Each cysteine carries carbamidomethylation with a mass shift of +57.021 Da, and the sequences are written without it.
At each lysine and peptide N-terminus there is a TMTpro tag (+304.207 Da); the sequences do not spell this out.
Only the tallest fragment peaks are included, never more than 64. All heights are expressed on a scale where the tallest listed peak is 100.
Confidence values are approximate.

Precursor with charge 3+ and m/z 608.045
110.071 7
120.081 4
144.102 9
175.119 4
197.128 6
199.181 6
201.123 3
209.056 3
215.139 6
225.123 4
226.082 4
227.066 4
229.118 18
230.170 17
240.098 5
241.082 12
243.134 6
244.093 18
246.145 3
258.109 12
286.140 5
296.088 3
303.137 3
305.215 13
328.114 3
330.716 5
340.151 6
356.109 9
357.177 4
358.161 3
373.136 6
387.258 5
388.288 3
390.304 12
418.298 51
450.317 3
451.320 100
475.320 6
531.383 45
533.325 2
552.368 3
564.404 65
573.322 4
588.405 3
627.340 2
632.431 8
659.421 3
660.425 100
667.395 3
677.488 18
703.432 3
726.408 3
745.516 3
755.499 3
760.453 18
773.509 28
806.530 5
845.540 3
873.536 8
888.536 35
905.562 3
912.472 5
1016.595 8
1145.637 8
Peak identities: 451.320 (y(1)), 564.404 (y(2)), 677.488 (y(3)), 806.530 (y(4)), 418.298 (b(1)), 531.383 (b(2)), 660.425 (b(3)), 773.509 (b(4)), 888.536 (b(5)), 1016.595 (b(6)), 1145.637 (b(7)), 755.499 (b(4)-H2O), 390.304 (a(1)), 632.431 (a(3)), 745.516 (a(4)), 201.123 (internal LD-CO), 215.139 (internal LE-CO), 225.123 (internal LE-H2O), 229.118 (internal LD), 240.098 (internal QE-H2O), 243.134 (internal LE), 244.093 (internal DQ), 258.109 (internal QE), 340.151 (internal ELD-H2O), 357.177 (internal LDQ), 358.161 (internal ELD), 373.136 (internal DQE), 305.215 (whole tag)
Proposed peptide: ILELDQELIK
Reliability: firm, 99%
PTMs: only the fixed ones | Chemical formula: C71[13C]14H146N14[15N]4O24 | Monoisotopic mass: 1821.1108 Da | Bond coverage: 9 of 9 | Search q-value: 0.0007 | From protein: DNA repair protein RAD50 (RAD50, Q92878) | Location: 474-483

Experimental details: Taxonomy: Homo sapiens. The protease here was trypsin. These are HCD spectra acquired on Orbitrap Exploris 480.